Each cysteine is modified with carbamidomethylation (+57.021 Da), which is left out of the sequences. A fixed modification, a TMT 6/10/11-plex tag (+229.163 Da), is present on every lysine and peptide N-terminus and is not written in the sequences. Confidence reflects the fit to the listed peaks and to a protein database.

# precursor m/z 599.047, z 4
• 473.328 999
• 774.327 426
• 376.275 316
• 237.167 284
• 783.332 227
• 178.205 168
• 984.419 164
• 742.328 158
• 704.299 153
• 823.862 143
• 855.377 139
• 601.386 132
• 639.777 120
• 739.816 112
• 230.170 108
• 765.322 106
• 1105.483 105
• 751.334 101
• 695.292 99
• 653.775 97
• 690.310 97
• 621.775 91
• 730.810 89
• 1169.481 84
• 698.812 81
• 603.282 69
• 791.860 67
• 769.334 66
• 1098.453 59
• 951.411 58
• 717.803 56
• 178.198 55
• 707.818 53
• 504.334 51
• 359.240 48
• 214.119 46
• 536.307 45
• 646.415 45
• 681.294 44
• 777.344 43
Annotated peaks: [(473.328, "y2"), (774.327, "b13-H2O 2+"), (376.275, "y1"), (237.167, "y2 2+"), (783.332, "b13 2+"), (704.299, "b11 2+"), (823.862, "b14-H2O 2+"), (601.386, "y4"), (739.816, "b12 2+"), (230.170, "whole tag"), (1105.483, "b9-CH4SO"), (695.292, "b11-H2O 2+"), (653.775, "b10 2+"), (690.310, "b4"), (730.810, "b12-H2O 2+"), (1169.481, "b9"), (603.282, "b3"), (1098.453, "b8"), (951.411, "b7"), (777.344, "b5")]
ID: EEDSSSSM[Oxidation]AHTASVQGAPK - 99%
Molecular formula: C92[13C]8H163N25[15N]2O38S; Calculated monoisotopic mass: 2392.1582 Da; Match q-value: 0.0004; Source protein: WASH complex subunit 1 (Washc1, Q8VDD8); Protein positions: 343-361; Taxon: Mus musculus; Residues whose order the peaks leave open: E1-D3, V14-Q15, G16-A17

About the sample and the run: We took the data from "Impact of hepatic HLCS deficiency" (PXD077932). Species sampled: Mus musculus. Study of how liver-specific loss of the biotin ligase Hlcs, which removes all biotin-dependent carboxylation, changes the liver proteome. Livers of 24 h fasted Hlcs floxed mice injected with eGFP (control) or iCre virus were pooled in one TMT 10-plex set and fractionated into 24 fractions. The sample: run type: fraction series; material: liver; genotype: Hlcs floxed; time: 24 h fasted; tmt mix: eGFP-injected control and iCre-injected Hlcs liver knockout; fraction: 8. Cleavage enzyme: trypsin. Instrument = Orbitrap Fusion Lumos; fragmentation = HCD.